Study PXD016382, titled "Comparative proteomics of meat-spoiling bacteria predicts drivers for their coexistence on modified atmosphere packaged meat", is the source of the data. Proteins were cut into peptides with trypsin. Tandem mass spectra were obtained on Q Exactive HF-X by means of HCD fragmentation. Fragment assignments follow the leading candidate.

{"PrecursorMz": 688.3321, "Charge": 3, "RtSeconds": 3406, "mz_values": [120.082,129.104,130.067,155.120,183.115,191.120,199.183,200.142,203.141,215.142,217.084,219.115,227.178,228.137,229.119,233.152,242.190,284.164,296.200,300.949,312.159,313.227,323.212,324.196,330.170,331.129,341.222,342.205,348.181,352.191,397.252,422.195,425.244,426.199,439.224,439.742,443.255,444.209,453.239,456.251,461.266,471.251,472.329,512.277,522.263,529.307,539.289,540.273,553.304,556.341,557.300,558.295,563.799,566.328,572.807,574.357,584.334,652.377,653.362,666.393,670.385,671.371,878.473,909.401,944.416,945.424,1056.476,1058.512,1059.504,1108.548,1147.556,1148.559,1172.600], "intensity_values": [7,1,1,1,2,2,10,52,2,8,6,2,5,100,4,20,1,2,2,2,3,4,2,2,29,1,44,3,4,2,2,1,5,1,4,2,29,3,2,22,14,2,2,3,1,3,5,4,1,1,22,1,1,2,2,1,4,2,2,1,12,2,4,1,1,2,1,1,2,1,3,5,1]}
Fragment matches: 553.304 y5; 666.393 y6 +I; 878.473 y8 +PD; 439.742 y8(2+); 219.115 b2 +FA; 909.401 b7; 1056.476 b8 +F; 129.104 y1-H2O; 200.142 y2-H2O; 348.181 b3-H2O; 191.120 a2; 120.082 Imm-F
Match: FAFEHYNFEPDIFTSAK
Posterior probability: 0.90
Modifications: none
Elemental formula: C99H131N21O28
Explained intensity: 15%
Cleavages seen: 6 of 16
Stretches of unproven order: F1-A2, F3-N7, P10-D11, F13-K17